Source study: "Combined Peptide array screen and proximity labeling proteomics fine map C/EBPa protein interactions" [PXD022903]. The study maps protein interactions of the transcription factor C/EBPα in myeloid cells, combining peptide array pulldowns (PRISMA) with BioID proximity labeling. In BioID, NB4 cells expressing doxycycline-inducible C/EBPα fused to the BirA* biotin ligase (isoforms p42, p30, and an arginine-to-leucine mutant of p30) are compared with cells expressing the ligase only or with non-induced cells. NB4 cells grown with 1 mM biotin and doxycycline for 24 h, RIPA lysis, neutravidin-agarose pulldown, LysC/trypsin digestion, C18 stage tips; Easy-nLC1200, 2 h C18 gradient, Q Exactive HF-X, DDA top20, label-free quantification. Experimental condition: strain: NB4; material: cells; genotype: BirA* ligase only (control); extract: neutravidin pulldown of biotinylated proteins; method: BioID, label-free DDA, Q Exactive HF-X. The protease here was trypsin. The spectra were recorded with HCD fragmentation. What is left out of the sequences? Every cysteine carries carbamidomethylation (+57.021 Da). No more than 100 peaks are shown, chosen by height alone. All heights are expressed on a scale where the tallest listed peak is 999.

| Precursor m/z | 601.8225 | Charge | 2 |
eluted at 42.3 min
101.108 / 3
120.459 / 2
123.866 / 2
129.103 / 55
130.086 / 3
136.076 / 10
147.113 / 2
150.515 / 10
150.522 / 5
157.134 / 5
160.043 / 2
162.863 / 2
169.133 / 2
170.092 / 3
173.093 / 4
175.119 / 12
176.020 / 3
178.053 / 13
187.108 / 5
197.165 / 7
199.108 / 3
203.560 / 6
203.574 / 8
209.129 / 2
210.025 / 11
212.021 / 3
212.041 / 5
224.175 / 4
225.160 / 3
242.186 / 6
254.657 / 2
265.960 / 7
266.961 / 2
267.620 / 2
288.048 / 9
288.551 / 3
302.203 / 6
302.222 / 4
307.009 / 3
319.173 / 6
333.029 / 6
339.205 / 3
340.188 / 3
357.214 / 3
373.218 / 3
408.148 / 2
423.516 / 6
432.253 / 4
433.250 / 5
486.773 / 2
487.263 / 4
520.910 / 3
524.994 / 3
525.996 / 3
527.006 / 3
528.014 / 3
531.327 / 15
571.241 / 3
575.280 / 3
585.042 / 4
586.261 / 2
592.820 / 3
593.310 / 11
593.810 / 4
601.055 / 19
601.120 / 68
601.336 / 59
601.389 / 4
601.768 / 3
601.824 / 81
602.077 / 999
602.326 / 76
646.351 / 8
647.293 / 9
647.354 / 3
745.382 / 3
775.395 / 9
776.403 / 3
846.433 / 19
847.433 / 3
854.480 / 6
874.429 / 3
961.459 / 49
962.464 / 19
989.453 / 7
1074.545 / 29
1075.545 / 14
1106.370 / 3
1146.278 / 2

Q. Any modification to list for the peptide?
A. Nope.

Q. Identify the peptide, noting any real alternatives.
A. KLDAEDVIGSR
Estimated confidence: near certain, 99%
Not ruled out: none close

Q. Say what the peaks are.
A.
101.11  a1
175.12  y1
224.18  b2-H2O
225.16  b2-NH3
242.19  b2
319.17  y3
339.21  b3-H2O
340.19  b3-NH3
357.21  b3
432.25  y4
531.33  y5
592.82  p-H2O++
593.31  p-NH3++
593.81  p-NH3++ iso1
601.82  p++
602.33  p++ iso1
646.35  y6
647.35  y6 iso1
775.40  y7
776.40  y7 iso1
846.43  y8
847.43  y8 iso1
961.46  y9
962.46  y9 iso1
1074.55  y10
1075.55  y10 iso1